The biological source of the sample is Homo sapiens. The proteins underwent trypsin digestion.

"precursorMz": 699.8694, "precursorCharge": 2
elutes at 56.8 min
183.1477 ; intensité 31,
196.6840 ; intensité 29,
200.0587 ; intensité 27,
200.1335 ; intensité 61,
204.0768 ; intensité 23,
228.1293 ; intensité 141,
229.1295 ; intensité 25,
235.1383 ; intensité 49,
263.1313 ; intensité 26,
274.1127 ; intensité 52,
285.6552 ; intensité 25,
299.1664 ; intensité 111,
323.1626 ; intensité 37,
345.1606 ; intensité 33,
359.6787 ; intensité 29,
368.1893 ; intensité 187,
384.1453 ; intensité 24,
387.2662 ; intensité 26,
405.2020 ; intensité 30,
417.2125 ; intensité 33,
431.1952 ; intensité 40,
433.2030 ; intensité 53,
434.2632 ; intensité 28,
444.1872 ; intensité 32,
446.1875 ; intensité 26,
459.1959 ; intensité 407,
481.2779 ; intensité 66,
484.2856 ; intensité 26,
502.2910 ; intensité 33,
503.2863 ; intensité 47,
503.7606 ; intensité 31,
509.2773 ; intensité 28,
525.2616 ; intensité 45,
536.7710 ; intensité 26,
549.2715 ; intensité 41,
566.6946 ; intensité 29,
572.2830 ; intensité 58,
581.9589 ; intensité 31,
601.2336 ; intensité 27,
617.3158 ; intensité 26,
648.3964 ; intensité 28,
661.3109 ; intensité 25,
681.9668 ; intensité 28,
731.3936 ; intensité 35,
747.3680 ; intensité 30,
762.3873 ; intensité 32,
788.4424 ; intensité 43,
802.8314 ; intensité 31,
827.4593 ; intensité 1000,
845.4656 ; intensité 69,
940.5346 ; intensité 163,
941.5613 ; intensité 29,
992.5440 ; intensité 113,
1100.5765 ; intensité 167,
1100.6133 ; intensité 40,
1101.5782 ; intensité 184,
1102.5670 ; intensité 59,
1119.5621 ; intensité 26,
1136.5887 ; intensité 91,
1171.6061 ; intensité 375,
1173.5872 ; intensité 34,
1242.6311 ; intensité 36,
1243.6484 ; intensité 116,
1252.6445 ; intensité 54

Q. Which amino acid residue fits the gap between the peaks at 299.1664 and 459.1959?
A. gap=160.0295; residue=cysteine (C) with carbamidomethylation; residue mass=160.0306

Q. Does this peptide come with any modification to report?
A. Yes, the following: carbamidomethylation on the N-terminus and carbamidomethylation on C4.

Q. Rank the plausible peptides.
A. (+57.02)-VAAC(+57.02)LPIDDVLR
ID confidence: fairly high
Close rivals: none

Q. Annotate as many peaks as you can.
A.
- y3, 387.2662
- y4, 502.2910
- y5, 617.3158
- y7, 827.4593
- y8, 940.5346
- y9, 1100.5765
- y10, 1171.6061
- y11, 1242.6311
- b2, 228.1293
- b3, 299.1664
- b4, 459.1959
- b5, 572.2830
- y4-H2O, 484.2856
- a2, 200.1335
- y9 iso1, 1101.5782

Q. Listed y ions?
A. y3, y4, y5, y7, y8, y9, y10 and y11.

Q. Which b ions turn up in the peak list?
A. b2, b3, b4 and b5.

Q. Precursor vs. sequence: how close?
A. By calculation the m/z is 699.8741, which means an error of -6.7 ppm.